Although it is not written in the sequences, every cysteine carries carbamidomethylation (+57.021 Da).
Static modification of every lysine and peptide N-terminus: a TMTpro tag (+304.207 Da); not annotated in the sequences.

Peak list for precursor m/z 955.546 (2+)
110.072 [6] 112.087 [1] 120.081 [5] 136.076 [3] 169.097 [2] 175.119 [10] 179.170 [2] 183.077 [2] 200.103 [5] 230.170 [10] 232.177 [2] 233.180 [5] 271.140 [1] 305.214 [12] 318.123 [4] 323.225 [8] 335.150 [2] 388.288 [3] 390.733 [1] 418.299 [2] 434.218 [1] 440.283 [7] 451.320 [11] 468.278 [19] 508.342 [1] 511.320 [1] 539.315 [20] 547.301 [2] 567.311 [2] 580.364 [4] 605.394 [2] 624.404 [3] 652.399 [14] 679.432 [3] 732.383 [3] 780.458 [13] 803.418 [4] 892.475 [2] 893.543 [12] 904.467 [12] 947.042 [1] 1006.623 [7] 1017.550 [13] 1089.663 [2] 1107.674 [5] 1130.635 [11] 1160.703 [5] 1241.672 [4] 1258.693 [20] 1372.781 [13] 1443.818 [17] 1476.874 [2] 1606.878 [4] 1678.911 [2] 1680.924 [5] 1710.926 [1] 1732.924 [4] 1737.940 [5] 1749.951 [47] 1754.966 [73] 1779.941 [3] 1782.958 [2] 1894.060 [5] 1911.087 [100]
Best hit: YAIQLITAANLVCR 0.99
Mods: only the fixed ones | Formula: C79[13C]7H145N21[15N]2O23S | Matched intensity: 37% | Backbone bonds with an ion: 12 of 13 | Measured neutral mass: 1909.077 Da | Order not fixed by the main ion series: A9-N10
Peak identities: 112.09 imm(R-NH3), 136.08 imm(Y), 175.12 y1, 305.21 tag ion, 318.12 y2-NH3, 335.15 y2, 434.22 y3, 440.28 a1, 468.28 b1, 511.32 a2, 539.32 b2, 547.30 y4, 624.40 a3, 652.40 b3, 732.38 y6, 780.46 b4, 803.42 y7, 893.54 b5, 904.47 y8, 947.04 parent-NH3^2, 1006.62 b6, 1017.55 y9, 1089.66 b7-H2O, 1107.67 b7, 1130.64 y10, 1160.70 b8-H2O, 1241.67 y11-NH3, 1258.69 y11, 1476.87 b11

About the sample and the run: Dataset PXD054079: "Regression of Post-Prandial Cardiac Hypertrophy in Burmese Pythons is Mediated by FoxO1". Sample: Python bivittatus. Digestion enzyme: trypsin. Mass spectrometer used: Q Exactive HF-X. The software merged each recognised isotope cluster into one peak at charge 1.